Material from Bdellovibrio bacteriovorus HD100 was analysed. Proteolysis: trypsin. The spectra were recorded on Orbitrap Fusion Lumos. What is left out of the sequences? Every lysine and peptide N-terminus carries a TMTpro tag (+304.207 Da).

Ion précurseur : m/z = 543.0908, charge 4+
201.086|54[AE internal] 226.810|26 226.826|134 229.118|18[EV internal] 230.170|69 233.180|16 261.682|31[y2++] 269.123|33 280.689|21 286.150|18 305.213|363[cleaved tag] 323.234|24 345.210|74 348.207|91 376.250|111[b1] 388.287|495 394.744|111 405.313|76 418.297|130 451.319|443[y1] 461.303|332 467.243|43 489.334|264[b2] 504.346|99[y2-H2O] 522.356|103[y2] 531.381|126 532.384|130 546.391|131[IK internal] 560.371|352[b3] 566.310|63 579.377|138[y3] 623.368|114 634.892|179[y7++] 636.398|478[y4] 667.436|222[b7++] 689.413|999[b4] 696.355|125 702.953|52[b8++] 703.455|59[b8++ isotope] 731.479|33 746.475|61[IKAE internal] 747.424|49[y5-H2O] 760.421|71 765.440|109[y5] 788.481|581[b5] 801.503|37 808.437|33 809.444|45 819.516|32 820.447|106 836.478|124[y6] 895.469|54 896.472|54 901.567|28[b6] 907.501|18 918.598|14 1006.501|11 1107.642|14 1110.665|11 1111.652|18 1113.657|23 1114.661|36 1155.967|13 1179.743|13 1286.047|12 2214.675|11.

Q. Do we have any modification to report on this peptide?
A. No reportable modification.

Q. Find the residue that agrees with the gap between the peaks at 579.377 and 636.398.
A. A gap of 57.021 fits glycine (G), residue mass 57.021.

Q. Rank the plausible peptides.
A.
  ALAEVIKAEGGAK | 99%

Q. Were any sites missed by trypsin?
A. Total missed: 1 (after K7).

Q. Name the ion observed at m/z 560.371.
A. Ion b3 is the peak at m/z 560.371: the first 3 residues (ALA), charge 1+.

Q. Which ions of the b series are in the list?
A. b1, b2, b3, b4, b5, b6, b7 and b8.